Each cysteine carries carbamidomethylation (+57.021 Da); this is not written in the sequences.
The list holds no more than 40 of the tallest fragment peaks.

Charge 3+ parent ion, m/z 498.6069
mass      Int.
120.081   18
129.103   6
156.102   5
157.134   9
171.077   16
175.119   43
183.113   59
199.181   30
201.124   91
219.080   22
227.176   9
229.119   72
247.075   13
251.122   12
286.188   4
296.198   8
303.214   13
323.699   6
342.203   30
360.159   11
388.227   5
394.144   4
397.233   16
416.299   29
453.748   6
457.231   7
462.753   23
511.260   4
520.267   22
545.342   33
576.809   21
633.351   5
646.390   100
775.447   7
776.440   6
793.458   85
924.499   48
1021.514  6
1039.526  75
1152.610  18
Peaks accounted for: 416.299 -> y_4, 545.342 -> y_5, 646.390 -> y_6, 323.699 -> y_6++, 793.458 -> y_7, 397.233 -> y_7++, 924.499 -> y_8, 462.753 -> y_8++, 1039.526 -> y_9, 520.267 -> y_9++, 1152.610 -> y_10, 576.809 -> y_10++, 633.351 -> y_11++, 229.119 -> b_2, 342.203 -> b_3, 775.447 -> y_7-H2O, 776.440 -> y_7-NH3, 388.227 -> y_7-H2O++, 453.748 -> y_8-H2O++, 1021.514 -> y_9-H2O, 511.260 -> y_9-H2O++, 201.124 -> a_2, 120.081 -> imm F
Plausible peptides:
#1 LDILDMFTEIKVG (90%)
PTMs: none; Monoisotopic mass: 1492.7847 Da; Precursor mass error: +9.5 ppm; Bonds covered: 8 of 12; Source protein: Adenylosuccinate synthetase isozyme 2 (ADSS2, P30520); Taxon: Homo sapiens; Residues whose order the peaks leave open: L1-D2, I10-G13

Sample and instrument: Material from Homo sapiens was analysed. Precursor fragmentation: HCD.